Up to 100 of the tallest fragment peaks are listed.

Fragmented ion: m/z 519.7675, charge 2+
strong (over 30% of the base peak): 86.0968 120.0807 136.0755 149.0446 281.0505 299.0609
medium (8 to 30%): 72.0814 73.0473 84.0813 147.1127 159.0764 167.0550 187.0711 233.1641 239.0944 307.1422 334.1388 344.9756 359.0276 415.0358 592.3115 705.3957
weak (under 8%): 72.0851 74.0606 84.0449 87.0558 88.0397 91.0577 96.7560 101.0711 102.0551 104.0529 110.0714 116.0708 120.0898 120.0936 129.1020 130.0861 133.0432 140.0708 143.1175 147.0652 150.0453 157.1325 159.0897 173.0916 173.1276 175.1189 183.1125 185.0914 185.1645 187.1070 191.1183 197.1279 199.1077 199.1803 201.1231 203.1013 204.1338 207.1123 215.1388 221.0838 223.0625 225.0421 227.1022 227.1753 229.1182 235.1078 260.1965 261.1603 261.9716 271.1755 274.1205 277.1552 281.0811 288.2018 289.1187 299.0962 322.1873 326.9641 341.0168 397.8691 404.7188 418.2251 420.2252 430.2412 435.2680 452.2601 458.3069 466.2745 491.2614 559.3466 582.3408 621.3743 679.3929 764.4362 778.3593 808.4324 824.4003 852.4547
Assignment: DAFITALC(+57.02)K [confident, 99%]
PTMs: carbamidomethylation on C8 | Chemical formula: C46H75N11O14S | Intensity explained: 33% | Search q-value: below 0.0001 | Order taken from the database: D1-A2
Peaks accounted for: 74.06 [imm T] | 84.08 [imm K-NH3] | 86.10 [imm L/I] | 88.04 [a1] | 120.08 [imm F] | 129.10 [y1-H2O] | 130.09 [y1-NH3] | 133.04 [imm C(cam)] | 147.11 [y1] | 159.08 [a2] | 187.07 [b2] | 307.14 [y2] | 334.14 [b3] | 418.23 [y7-NH3++] | 420.23 [y3] | 491.26 [y4] | 592.31 [y5] | 705.40 [y6] | 852.45 [y7]

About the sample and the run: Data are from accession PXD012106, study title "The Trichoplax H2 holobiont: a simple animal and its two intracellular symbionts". This one is from Trichoplax sp. H2. Cleavage enzyme: trypsin. Acquired on Q Exactive with HCD.